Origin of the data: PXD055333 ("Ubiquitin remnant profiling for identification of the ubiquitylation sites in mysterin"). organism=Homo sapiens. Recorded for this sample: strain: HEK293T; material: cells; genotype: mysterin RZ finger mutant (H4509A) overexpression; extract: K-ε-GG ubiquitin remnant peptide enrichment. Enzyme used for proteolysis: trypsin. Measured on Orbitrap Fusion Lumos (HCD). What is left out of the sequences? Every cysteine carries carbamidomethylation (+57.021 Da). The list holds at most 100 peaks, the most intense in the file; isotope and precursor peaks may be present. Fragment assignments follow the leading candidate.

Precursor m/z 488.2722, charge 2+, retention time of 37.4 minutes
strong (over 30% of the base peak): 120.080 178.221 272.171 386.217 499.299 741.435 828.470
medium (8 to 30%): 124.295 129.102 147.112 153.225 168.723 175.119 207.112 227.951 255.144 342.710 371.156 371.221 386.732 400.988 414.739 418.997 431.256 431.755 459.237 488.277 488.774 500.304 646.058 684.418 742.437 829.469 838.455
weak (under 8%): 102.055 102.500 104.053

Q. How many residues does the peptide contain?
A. 7 residues.

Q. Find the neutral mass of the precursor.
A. First m/z − 1.00728, then × 2: 974.530 Da.

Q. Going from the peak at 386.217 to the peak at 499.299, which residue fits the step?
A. Observed difference: 113.082. Matching residue: leucine or isoleucine (L/I). Residue mass: 113.084.

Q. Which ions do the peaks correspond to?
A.
175.119: y1 +R
272.171: y2 +P
386.217: y3 +N
499.299: y4 +L
741.435: y5 +K[+114.0429]
371.221: y5(2+)
828.470: y6 +S
414.739: y6(2+)
255.144: y2-NH3
459.237: b3-H2O
207.112: a2
120.080: F immonium
500.304: y4 13C
742.437: y5 13C
829.469: y6 13C

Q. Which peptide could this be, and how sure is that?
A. FSK[+114.0429]LNPR
Posterior probability: 99%
Competing matches: n/a

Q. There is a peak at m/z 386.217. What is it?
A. Ion: y3. m/z: 386.217. Corresponds to the last 3 residues (NPR), charge 1+.

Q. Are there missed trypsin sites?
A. None.

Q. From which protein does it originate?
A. Serine/threonine-protein kinase RIO3 (RIOK3, O14730), residues 316 to 322.

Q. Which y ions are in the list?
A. y1, y2, y3, y4, y5 and y6.